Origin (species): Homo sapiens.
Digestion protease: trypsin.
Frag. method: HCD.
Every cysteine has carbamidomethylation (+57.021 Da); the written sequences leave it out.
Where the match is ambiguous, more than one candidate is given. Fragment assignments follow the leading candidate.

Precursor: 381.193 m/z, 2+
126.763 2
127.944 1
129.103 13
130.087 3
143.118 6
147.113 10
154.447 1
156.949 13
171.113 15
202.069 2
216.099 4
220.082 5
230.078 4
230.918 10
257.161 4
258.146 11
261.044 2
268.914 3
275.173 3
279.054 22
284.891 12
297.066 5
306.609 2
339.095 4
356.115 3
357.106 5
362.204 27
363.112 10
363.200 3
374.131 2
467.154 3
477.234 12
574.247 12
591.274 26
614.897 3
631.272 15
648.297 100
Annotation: 147.113 is y1 +K, 275.173 is y2 +Q, 362.204 is y3 +S, 477.234 is y4 +D, 591.274 is y5 +N, 648.297 is y6 +G, 171.113 is b2 +LG, 129.103 is y1-H2O, 130.087 is y1-NH3, 258.146 is y2-NH3, 574.247 is y5-NH3, 631.272 is y6-NH3, 143.118 is a2, 257.161 is a3, 216.099 is int SQ, 230.078 is int ND, 374.131 is int GNDS
Candidates:
- LGNDSQK (almost certain, 99%)
Modified residues: none; Chemical formula: C30H52N10O13; Calculated mass: 760.3715 Da; Cleavages seen: 6 of 6